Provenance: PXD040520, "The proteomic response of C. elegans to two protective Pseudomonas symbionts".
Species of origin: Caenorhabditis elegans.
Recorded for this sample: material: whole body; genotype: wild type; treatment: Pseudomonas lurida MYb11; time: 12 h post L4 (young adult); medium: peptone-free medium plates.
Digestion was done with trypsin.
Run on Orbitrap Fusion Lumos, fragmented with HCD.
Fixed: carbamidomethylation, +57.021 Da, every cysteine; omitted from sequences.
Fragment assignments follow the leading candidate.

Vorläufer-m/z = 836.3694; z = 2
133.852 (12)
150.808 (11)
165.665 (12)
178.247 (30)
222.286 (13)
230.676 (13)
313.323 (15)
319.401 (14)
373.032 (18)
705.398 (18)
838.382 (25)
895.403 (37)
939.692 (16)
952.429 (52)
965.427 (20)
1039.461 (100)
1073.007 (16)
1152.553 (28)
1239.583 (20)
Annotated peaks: y10 at 838.382, y11 at 895.403, y12 at 952.429, y13 at 1039.461, y14 at 1152.553, y15 at 1239.583
Best match: SSSGGGSLSGGGGGGGGFSSR
Probability: 90%
Theoretical neutral mass: 1670.7245 Da
Bond coverage: 6 of 20
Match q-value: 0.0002
Protein's organism: Caenorhabditis elegans
Observed mass: 1670.724 Da